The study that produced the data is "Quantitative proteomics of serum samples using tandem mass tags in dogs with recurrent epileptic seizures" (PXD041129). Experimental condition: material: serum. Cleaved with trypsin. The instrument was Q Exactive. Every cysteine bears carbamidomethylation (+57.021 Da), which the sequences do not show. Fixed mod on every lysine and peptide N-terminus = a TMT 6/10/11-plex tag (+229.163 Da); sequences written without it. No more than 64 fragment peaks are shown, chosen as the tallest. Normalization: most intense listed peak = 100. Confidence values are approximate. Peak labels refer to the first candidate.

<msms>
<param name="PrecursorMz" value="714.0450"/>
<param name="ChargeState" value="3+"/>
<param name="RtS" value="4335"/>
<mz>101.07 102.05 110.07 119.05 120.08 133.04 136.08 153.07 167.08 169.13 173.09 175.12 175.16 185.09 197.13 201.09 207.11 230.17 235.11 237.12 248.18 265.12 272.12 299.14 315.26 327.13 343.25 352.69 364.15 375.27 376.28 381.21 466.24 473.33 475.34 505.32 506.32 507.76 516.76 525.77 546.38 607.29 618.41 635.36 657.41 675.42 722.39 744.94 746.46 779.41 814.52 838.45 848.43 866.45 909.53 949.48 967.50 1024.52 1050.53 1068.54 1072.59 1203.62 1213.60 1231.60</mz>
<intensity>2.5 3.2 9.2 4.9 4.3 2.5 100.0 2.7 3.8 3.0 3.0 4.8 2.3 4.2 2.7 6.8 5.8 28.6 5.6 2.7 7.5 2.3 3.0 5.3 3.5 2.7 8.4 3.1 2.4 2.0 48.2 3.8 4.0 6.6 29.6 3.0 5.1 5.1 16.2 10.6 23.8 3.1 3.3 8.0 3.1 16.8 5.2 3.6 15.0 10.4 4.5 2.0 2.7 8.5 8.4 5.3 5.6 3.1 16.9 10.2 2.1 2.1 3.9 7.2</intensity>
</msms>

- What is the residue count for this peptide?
  The peptide has 15 residues.

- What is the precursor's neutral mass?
  In daltons, 2139.113, from (m/z − 1.00728) × 3.

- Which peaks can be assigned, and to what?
  136.08 imm Y, 376.28 y1, 475.34 y2, 230.17 tag ion, 546.38 y3, 1050.53 b8-H2O, 675.42 y4, 746.46 y5, 779.41 b5, 1068.54 b8, 866.45 b6, 909.53 y6, 343.25 b1, 635.36 b3, 1231.60 b9, 201.09 internal-AE, 207.11 internal-YA-CO, 235.11 internal-YA, 967.50 b7, 299.14 internal-YY-CO, 949.48 b7-H2O, 722.39 b4, 506.32 b2, 1213.60 b9-H2O, 315.26 a1, 102.05 imm E, 657.41 y4-H2O, 173.09 internal-AE-CO, 272.12 internal-AEA, 848.43 b6-H2O, 327.13 internal-YY, 237.12 internal-TY-CO, 364.15 internal-YAE, 265.12 internal-TY, 1203.62 a9, 1072.59 y7, 838.45 a6

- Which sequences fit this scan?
  IYESGSTTYYAEAVK (prob. 99%)

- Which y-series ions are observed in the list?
  y1, y2, y3, y4, y5, y6 and y7.

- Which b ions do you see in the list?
  b1, b2, b3, b4, b5, b6, b7, b8 and b9.

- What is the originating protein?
  Immunoglobulin V-set domain-containing protein (A0A8C0NF70), residues 70 to 84; it is shared, with other genes numbering 3.

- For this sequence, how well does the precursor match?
  From the calculated m/z, 714.0453, an error of -0.5 ppm follows.